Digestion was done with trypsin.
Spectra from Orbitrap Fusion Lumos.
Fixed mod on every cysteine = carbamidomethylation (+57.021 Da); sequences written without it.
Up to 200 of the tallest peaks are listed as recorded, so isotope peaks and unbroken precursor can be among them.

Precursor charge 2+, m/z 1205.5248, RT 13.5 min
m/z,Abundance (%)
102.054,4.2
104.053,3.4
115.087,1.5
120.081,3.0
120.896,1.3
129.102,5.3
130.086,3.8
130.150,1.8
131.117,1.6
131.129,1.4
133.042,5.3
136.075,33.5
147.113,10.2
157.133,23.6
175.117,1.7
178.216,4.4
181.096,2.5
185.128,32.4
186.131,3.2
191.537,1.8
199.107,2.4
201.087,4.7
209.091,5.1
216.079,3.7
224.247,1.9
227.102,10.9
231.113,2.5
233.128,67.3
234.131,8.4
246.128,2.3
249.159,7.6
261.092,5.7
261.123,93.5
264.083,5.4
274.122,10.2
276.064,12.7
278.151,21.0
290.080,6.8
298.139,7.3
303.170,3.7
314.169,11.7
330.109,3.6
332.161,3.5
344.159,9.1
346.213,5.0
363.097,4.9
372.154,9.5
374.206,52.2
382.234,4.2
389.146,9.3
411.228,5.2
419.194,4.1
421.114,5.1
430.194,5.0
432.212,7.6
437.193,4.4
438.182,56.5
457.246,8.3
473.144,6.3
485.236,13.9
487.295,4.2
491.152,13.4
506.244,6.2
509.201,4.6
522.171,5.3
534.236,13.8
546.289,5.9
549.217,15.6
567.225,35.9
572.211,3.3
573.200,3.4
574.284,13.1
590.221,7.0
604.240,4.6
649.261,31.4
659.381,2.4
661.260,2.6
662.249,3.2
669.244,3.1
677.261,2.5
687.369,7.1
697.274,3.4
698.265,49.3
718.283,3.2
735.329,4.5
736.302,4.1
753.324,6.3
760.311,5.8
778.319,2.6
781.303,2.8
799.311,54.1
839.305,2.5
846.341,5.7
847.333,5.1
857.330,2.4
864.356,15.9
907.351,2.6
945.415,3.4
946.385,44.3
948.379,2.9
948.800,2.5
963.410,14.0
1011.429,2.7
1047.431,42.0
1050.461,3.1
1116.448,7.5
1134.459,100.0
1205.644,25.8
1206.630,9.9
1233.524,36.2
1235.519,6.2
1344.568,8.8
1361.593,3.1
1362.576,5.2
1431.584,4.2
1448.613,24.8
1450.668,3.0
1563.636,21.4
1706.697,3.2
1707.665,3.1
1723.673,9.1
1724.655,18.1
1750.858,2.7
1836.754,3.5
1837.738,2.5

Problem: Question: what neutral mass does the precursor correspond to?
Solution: 2409.035 Da, found by subtracting 1.00728 from the m/z and multiplying the difference by 2.

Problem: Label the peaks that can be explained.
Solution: 147.113 y1, 278.151 y2, 438.182 y3, 567.225 y4, 698.265 y5, 799.311 y6, 946.385 y7, 1047.431 y8, 1134.459 y9, 1233.524 y10, 1361.593 y11, 1448.613 y12, 1563.636 y13, 1723.673 y14, 1836.754 y15, 185.128 b2, 314.169 b3, 411.228 b4, 574.284 b5, 687.369 b6, 129.102 y1-H2O, 130.086 y1-NH3, 261.123 y2-NH3, 549.217 y4-H2O, 781.303 y6-H2O, 1116.448 y9-H2O, 1344.568 y11-NH3, 1431.584 y12-NH3, 157.133 a2, 546.289 a5, 199.107 internal EP-CO, 201.087 internal AE, 209.091 internal EP-H2O, 227.102 internal EP, 246.128 internal LC-CO, 261.092 internal ME, 274.122 internal LC, 276.064 internal CD, 290.080 internal EC, 298.139 internal AEP, 363.097 internal CDS, 374.206 internal PYL, 389.146 internal LCD, 430.194 internal DSQV, 491.152 internal CDSQ, 509.201 internal FTME, 534.236 internal PYLC, 649.261 internal PYLCD, 102.054 immonium E, 104.053 immonium M, 120.081 immonium F, 133.042 immonium C(cam), 136.075 immonium Y, 186.131 b2 isotope

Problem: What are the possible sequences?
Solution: LAEPYLCDSQVSTFTMECMK
Reliability: confident, 99%